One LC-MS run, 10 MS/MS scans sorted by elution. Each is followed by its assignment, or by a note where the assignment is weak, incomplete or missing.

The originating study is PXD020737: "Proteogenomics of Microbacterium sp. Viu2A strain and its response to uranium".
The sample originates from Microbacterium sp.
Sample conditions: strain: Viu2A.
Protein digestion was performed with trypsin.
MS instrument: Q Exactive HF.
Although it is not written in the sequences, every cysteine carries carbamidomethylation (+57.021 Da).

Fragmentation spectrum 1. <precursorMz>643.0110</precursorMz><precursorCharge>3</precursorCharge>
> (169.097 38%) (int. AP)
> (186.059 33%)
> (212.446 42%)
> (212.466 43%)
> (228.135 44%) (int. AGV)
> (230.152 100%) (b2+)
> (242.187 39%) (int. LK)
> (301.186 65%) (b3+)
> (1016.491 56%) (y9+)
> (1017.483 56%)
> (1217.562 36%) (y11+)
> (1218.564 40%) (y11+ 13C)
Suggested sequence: TKAPALKSNPQQAGVCTR
Match confidence: 60%

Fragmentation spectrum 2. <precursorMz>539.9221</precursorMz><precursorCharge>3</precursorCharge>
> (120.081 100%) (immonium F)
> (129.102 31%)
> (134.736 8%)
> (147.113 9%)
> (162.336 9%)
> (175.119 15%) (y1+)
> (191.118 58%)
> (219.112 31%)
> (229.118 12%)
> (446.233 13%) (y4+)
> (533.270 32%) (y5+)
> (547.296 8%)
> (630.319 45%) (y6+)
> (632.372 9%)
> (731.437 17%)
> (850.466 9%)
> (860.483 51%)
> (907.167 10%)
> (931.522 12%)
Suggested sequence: FLHSETGDTPSAAER
Match confidence: 90%
Order not fixed by the main ion series: F1-T9, A12-E14

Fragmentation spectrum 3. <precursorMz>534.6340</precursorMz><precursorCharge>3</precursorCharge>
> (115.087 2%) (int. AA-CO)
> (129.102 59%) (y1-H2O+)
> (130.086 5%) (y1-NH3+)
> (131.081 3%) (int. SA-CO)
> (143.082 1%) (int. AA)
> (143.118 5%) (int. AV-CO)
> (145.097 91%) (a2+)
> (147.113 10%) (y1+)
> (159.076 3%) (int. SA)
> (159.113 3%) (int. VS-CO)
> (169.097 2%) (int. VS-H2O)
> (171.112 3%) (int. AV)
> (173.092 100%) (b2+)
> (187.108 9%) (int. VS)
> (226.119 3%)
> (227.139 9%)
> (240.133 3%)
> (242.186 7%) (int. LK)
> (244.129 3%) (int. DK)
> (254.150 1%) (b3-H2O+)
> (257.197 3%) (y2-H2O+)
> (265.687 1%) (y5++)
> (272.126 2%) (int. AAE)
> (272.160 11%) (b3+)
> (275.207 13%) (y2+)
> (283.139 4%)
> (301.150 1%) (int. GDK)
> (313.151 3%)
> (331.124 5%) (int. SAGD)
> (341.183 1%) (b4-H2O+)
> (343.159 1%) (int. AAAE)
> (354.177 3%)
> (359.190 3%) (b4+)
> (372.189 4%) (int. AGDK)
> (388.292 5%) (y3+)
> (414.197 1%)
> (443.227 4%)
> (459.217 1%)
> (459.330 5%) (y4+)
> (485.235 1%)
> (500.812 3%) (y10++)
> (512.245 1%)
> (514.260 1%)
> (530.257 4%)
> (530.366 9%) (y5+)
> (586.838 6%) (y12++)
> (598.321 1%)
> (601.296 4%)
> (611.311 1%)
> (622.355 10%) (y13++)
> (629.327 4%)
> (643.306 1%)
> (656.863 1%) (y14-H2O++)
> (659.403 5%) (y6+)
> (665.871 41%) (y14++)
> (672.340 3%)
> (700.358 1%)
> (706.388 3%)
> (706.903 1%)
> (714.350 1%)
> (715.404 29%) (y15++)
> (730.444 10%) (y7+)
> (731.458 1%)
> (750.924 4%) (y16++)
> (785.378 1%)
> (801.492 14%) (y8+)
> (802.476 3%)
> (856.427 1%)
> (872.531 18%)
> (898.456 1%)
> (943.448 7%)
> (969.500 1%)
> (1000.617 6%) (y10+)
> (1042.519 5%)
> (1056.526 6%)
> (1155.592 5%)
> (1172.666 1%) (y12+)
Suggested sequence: TAVSAGDKAAAEAALKK
Match confidence: 99%
Order not fixed by the main ion series: G6-D7, K8-A9

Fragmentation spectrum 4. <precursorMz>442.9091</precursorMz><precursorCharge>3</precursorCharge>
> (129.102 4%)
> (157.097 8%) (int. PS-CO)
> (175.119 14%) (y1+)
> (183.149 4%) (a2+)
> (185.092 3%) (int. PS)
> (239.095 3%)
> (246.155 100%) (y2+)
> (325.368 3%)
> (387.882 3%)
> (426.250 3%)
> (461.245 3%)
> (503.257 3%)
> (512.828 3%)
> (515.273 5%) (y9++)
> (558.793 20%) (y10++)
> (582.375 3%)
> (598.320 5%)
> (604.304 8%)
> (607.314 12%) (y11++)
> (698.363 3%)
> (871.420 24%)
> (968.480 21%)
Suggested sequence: LPSGEIRNVDAR
Match confidence: 90%
Order not fixed by the main ion series: G4-D10

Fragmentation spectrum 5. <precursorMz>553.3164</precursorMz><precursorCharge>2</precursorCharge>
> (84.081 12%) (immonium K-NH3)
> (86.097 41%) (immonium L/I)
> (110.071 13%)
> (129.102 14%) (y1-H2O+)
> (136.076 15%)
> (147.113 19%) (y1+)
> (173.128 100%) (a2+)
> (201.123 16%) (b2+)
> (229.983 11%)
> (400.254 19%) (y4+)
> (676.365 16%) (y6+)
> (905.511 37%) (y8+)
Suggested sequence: SITKEFPGVK
Match confidence: 90%
Order not fixed by the main ion series: S1-I2, T3-K4, E5-F6, P7-V9

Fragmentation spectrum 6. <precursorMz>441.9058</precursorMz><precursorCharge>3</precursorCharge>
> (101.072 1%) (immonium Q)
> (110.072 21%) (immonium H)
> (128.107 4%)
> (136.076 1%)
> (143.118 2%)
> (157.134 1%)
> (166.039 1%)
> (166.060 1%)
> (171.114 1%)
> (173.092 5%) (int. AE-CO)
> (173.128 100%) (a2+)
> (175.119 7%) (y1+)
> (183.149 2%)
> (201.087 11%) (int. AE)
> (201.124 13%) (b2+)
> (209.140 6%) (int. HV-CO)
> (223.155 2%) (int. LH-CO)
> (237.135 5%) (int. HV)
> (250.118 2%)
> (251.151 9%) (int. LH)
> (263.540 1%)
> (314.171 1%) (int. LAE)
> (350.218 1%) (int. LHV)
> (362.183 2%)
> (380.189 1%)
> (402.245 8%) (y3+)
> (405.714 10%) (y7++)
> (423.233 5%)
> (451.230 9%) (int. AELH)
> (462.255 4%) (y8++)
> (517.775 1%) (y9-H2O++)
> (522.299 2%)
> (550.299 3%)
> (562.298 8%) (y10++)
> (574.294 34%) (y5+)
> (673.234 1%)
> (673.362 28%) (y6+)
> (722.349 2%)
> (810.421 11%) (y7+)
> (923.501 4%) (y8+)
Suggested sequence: SLAELHVGDQVR
Match confidence: 99%
Order not fixed by the main ion series: S1-L2, A3-E4, G8-D9, Q10-V11

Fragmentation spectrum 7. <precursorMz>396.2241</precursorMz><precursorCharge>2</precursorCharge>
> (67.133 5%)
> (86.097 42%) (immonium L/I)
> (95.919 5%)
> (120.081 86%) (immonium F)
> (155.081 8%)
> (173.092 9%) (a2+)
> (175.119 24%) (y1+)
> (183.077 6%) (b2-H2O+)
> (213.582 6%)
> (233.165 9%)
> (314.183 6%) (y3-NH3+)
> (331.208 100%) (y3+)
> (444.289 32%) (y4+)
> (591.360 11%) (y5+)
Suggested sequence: EAFLGVR
Match confidence: 99%
Order not fixed by the main ion series: E1-A2, G5-V6

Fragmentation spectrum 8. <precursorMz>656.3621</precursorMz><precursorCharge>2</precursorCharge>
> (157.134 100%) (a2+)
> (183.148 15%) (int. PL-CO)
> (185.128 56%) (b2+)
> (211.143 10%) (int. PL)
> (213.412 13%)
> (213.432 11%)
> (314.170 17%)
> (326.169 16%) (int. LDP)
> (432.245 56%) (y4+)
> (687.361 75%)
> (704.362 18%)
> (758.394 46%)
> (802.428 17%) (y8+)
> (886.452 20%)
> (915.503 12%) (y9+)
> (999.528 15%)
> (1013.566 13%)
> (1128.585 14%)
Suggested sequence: ALDPLVDGVPSTK
Match confidence: 90%
Order not fixed by the main ion series: A1-L2, D3-P4, V6-V9, P10-K13
Probable second peptide in the scan: ALELQAPGVMQR (2+), giving b3+ 314.170, y6+ 687.361, y7+ 758.394, y8+ 886.452, y10+ 1128.585

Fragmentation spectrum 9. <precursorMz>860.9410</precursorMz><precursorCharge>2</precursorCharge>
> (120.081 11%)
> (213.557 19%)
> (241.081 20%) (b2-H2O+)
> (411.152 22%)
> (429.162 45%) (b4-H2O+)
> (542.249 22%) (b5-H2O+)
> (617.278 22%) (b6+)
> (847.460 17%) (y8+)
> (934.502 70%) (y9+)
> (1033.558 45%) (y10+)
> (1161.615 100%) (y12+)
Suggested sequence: (ac)-TDSTLGAVSATAITNTR
Match confidence: 90%
Order not fixed by the main ion series: T1-L5, A10-R17

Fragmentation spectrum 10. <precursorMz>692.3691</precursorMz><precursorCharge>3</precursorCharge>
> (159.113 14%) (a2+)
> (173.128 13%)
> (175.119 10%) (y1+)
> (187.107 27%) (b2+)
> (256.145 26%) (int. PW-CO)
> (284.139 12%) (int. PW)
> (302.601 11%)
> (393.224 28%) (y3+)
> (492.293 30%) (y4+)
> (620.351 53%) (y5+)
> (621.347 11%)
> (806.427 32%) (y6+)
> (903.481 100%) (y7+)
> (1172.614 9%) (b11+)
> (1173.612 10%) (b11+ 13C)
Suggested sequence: VSLSLKATQEDPWQVFAR
Match confidence: 90%
Order not fixed by the main ion series: V1-S2, L3-D11, F16-A17